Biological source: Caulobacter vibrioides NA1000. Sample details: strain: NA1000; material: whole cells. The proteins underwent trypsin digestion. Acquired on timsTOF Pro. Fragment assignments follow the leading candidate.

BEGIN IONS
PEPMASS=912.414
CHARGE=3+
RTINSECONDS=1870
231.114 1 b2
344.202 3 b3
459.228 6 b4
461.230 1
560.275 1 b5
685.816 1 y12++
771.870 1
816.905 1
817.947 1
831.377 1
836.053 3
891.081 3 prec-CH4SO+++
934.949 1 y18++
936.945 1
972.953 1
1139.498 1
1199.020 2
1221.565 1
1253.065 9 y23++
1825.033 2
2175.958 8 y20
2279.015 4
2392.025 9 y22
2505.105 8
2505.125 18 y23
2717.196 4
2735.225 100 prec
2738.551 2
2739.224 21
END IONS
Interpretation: MVLDTC[+57.0215]M[+15.9949]ATVGAVSNPDHM[+15.9949]NQNLGK (90%)
Elemental formula: C110H183N33O40S4 | From protein: Large ribosomal subunit protein uL2 (rplB, B8H4D7) | Organism: Caulobacter vibrioides | Neutral mass: 2734.220 Da | Residues the ladder does not order: M1-V2, C6-M7, A8-V13, S14-K25